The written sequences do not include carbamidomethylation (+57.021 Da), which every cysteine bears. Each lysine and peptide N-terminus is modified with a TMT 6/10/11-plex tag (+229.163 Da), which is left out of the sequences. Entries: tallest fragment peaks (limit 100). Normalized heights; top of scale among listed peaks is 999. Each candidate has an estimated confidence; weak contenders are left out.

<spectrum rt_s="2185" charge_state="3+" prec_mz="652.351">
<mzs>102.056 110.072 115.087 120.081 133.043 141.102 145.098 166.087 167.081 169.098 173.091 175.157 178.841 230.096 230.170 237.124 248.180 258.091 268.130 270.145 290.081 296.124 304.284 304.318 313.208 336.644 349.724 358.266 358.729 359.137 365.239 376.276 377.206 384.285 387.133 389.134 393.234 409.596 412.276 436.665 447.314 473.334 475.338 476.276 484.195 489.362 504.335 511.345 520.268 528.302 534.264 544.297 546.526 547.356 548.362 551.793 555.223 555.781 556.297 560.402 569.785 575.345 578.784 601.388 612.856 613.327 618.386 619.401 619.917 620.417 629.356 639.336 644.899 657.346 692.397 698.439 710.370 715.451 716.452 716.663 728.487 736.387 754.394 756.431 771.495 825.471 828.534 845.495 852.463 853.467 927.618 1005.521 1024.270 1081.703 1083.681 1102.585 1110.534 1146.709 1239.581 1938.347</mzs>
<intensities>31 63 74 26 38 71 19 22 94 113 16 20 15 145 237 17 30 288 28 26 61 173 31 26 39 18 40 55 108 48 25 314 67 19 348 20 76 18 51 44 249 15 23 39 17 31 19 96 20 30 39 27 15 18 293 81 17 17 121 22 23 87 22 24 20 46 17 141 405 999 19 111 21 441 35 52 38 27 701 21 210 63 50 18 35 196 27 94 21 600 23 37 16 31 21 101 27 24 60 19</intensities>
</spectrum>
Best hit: YYTPVPCEPATAK
Assignment confidence: confident
Calculated monoisotopic mass: 1954.0276 Da | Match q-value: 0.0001 | From protein: Signal transducer and activator of transcription (Stat5b, A0A0G2JSR4) | Order not shown by the fragments: none
Peak labels: y5 (716.452); b5 (853.467); b3 (657.346); internal PCE (387.133); y1 (376.276); y3 (548.362); internal PC (258.091); y2 (447.314); intact tag (230.170); a5 (825.471); internal PC-CO (230.096); y4 (619.401); b2 (556.297); internal PA (169.098); b3-H2O (639.336); y5^2 (358.729); y8 (1102.585); y6 (845.495); y8^2 (551.793); b1 (393.234); internal PA-CO (141.102); b4-H2O (736.387); internal CE (290.081); b8 (1239.581); y1-H2O (358.266); y5-H2O (698.439); b4 (754.394); y5-H2O^2 (349.724); imm(C(cam)) (133.043); y7 (1005.521); imm(E) (102.056); a2 (528.302); internal PAT (270.145); a1 (365.239); y4-H2O (601.388); a3 (629.356); internal AT-CO (145.098); internal PCEPA (555.223); internal AT (173.091)

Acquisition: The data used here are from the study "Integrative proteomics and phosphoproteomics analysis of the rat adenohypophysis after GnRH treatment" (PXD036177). The specimen is from Rattus norvegicus. Sample details: material: adenohypophysis; multiplexed conditions: negative control and GnRH (gonadorelin) treated. Proteolysis: trypsin. Setup: Q Exactive HF, HCD.